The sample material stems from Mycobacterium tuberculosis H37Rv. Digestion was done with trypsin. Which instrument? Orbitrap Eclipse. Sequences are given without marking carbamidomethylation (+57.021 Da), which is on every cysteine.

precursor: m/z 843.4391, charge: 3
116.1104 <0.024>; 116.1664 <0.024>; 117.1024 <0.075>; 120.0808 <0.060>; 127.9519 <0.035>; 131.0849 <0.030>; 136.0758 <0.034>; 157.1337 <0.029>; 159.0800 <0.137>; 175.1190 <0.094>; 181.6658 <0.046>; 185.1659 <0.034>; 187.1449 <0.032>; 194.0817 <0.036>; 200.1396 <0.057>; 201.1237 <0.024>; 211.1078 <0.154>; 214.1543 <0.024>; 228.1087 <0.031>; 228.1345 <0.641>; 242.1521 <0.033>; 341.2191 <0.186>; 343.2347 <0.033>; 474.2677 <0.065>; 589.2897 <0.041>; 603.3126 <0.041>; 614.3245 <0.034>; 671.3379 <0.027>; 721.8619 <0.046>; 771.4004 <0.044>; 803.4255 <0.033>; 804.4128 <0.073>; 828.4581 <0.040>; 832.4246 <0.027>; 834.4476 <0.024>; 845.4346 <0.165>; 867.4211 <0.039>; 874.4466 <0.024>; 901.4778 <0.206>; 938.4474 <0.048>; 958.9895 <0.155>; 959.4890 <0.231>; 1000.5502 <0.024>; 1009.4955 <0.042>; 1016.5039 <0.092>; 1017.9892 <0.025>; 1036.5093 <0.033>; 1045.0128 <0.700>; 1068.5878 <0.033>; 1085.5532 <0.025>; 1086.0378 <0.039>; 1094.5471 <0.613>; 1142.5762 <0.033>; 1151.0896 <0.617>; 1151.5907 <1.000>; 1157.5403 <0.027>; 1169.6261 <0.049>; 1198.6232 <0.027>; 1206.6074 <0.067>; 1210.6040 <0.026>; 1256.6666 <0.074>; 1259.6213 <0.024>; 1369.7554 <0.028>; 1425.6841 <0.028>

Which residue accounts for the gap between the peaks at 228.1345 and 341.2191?
A gap of 113.0846 fits leucine or isoleucine (L/I), residue mass 113.0841.

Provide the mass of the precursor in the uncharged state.
Neutral mass = 3 × (m/z − 1.00728) = 2527.295 Da.

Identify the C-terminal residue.
The residue is arginine (R).

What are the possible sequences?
{"VQIVGDDIFVTNPERLEEGIER": "99%"}

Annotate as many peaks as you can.
120.0808 = imm F | 175.1190 = y(1) | 200.1396 = a(2) | 201.1237 = internal-VT | 211.1078 = b(2)-NH3 | 214.1543 = internal-QI-CO | 228.1345 = b(2) | 242.1521 = internal-QI | 341.2191 = b(3) | 474.2677 = y(4) | 603.3126 = y(5) | 614.3245 = y(10) 2+ | 671.3379 = y(11) 2+ | 721.8619 = y(12) 2+ | 771.4004 = y(13) 2+ | 845.4346 = y(7) | 901.4778 = y(15) 2+ | 958.9895 = y(16) 2+ | 959.4890 = y(16) 2+ M+1 | 1016.5039 = y(17) 2+ | 1036.5093 = y(18)-NH3 2+ | 1045.0128 = y(18) 2+ | 1085.5532 = y(19)-H2O 2+ | 1086.0378 = y(19)-NH3 2+ | 1094.5471 = y(19) 2+ | 1142.5762 = y(20)-NH3 2+ | 1151.0896 = y(20) 2+ | 1151.5907 = y(20) 2+ M+1 | 1169.6261 = b(11)-H2O | 1206.6074 = y(21)-NH3 2+ | 1210.6040 = y(10)-NH3

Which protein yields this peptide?
Enolase (eno, P9WNL1), residues 305 to 326.

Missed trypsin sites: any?
Number missed: 1, directly after R15.

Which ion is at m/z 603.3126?
Identity of m/z 603.3126: y(5) - the last 5 residues (EGIER), charge 1+.